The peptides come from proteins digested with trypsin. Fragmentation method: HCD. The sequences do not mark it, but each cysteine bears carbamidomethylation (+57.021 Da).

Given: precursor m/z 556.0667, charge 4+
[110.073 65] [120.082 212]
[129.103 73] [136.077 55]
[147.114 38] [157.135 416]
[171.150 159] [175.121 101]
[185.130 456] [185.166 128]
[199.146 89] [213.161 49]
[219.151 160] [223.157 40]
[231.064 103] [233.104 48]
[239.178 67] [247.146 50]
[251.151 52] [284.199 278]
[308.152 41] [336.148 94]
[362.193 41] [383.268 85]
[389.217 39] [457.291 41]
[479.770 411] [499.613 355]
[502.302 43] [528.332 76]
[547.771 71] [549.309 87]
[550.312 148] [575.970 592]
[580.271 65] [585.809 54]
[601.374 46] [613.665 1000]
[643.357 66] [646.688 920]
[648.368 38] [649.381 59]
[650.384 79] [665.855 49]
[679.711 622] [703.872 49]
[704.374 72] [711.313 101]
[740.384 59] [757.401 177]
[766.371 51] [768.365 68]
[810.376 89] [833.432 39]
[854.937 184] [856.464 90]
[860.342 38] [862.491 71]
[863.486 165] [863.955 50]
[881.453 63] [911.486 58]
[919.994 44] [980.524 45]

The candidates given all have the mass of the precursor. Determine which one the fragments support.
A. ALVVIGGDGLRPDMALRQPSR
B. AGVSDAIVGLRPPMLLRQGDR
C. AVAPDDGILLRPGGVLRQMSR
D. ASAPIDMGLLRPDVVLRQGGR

Choose A, ALVVIGGDGLRPDMALRQPSR. Number of matched b and y ions: 12 for A, 1 for B, 2 for C and 1 for D.

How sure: 0.99
Fragment ions: {"y1": 175.121, "y8 2+": 479.770, "y10 2+": 585.809, "y13 3+": 499.613, "y16 3+": 575.970, "y17 2+": 919.994, "y17 3+": 613.665, "y18 3+": 646.688, "y19 3+": 679.711, "b2": 185.130, "b3": 284.199, "b4": 383.268, "y16-NH3 2+": 854.937, "y17-NH3 2+": 911.486, "a2": 157.135, "internal VV-CO": 171.150, "internal LV-CO": 185.166, "internal VV": 199.146, "internal LV": 213.161}